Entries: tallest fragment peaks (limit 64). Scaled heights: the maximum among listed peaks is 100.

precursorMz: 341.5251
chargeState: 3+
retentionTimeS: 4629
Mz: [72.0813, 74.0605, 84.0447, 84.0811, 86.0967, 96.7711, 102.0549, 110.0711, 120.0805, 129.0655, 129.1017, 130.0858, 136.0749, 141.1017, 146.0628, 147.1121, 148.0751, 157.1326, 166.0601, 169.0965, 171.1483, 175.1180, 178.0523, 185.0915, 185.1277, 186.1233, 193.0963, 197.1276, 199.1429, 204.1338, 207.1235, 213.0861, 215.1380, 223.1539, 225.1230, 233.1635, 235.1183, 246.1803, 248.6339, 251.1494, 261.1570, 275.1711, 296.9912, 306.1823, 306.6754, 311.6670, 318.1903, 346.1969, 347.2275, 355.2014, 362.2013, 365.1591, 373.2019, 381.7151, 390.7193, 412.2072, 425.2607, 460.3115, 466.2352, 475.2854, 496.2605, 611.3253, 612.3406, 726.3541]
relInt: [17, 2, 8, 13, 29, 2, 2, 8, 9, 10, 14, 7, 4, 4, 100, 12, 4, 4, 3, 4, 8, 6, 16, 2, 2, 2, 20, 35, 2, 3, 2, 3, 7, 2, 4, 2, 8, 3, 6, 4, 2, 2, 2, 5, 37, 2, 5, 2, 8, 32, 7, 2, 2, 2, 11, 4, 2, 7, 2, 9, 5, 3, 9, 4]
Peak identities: {"147.11": "y1+ +K", "74.06": "y1++", "204.13": "y2+ +G", "275.17": "y3+ +A", "362.20": "y4+ +S", "475.29": "y5+ +L", "612.34": "y6+ +H", "306.68": "y6++", "355.20": "y7++ +P", "390.72": "y8++ +A", "129.10": "y1-H2O+", "130.09": "y1-NH3+", "186.12": "y2-H2O+", "346.20": "y7-H2O++", "381.72": "y8-H2O++", "225.12": "b2-H2O+", "102.05": "a1+", "215.14": "a2+", "84.04": "immonium E-H2O", "84.08": "immonium K-NH3", "86.10": "immonium L/I", "110.07": "immonium H"}
Candidate: EIAPHLSAGK
Probability correct: 0.99
Explained intensity: 40% | Measured neutral mass: 1021.553 Da

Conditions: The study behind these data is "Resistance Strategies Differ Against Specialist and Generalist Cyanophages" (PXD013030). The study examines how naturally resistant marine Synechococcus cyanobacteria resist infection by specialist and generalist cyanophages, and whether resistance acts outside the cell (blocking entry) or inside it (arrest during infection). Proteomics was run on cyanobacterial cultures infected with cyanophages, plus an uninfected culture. Recorded for this sample: organism: Synechococcus; treatment: cyanophage infection. Digest: trypsin. The peptide ions were fragmented by HCD; the mass spectrometer was Q Exactive.